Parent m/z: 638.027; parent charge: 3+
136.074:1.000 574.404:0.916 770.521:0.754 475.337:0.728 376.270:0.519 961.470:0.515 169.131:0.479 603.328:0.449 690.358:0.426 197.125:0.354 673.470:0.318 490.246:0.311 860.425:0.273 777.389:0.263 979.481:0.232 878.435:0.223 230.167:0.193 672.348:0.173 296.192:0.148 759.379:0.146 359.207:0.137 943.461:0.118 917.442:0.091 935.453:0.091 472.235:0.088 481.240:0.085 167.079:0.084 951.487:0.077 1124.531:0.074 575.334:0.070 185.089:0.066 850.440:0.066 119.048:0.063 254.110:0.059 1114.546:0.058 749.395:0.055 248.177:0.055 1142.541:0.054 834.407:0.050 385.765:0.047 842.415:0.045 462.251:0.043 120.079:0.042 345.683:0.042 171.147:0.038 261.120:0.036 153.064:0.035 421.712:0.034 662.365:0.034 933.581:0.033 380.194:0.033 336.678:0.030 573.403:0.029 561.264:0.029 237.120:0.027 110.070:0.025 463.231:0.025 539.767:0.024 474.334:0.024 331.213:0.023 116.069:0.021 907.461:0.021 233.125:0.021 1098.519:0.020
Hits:
1. (tmt)-EMLSSTTYPVVVK(tmt) | 99%
Elemental formula: C81[13C]8H148N16[15N]2O25S; Theoretical neutral mass: 1911.0793 Da; Matched intensity: 88%; Bonds covered: 12 of 12; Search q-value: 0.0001; Protein match: Synapsin-1 (Syn1, O88935); Protein positions: 257-269; Measured neutral mass: 1911.059 Da
Annotation: 136.074 = immonium Y, 574.404 = y3, 770.521 = y5, 475.337 = y2, 376.270 = y1, 961.470 = b7-H2O, 169.131 = internal PV-CO, 603.328 = b3, 690.358 = b4, 197.125 = internal PV, 673.470 = y4, 490.246 = b2, 860.425 = b6-H2O, 777.389 = b5, 979.481 = b7, 878.435 = b6, 230.167 = cleaved tag, 672.348 = b4-H2O, 296.192 = internal PVV, 759.379 = b5-H2O, 359.207 = b1, 472.235 = b2-H2O, 951.487 = a7, 1124.531 = b8-H2O, 575.334 = a3, 850.440 = a6, 1114.546 = a8, 749.395 = a5, 1142.541 = b8, 385.765 = y5++, 462.251 = a2, 261.120 = internal YP, 662.365 = a4, 933.581 = y6, 331.213 = a1, 233.125 = internal YP-CO

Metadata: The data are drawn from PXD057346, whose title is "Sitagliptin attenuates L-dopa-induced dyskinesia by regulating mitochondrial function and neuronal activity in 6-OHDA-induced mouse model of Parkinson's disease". The sample was taken from Mus musculus. Recorded for this sample: run type: fraction series; material: striatum; mixed conditions: vehicle + L-dopa and sitagliptin + L-dopa; fraction: fraction 01. Protein digestion was performed with trypsin. The measurements used Orbitrap Exploris 240 as the mass spectrometer and HCD for fragmentation.